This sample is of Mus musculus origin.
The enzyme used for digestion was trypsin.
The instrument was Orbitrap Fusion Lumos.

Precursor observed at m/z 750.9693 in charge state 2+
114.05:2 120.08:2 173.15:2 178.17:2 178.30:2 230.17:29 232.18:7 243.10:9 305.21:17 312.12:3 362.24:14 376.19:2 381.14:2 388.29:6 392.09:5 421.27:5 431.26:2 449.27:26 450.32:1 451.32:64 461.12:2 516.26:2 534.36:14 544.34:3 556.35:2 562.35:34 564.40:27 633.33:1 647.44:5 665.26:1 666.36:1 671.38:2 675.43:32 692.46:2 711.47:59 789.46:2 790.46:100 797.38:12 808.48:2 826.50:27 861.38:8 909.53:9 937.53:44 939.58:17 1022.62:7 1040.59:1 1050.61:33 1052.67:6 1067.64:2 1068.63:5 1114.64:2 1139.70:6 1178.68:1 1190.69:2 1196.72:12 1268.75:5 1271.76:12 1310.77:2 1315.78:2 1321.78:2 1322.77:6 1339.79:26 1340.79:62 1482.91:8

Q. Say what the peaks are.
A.
451.32: y1
564.40: y2
711.47: y3
826.50: y4
939.58: y5
1052.67: y6
1139.70: y7
362.24: b1
449.27: b2
562.35: b3
675.43: b4
790.46: b5
937.53: b6
1050.61: b7
808.48: y4-H2O
431.26: b2-H2O
544.34: b3-H2O
421.27: a2
534.36: a3
647.44: a4
909.53: a6
1022.62: a7
376.19: int(LDF)
120.08: F immonium
305.21: intact tag

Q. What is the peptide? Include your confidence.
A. [+304.2071]-GSLLDFLK[+304.2071]
Confidence: 99%
Lower-ranked matches: -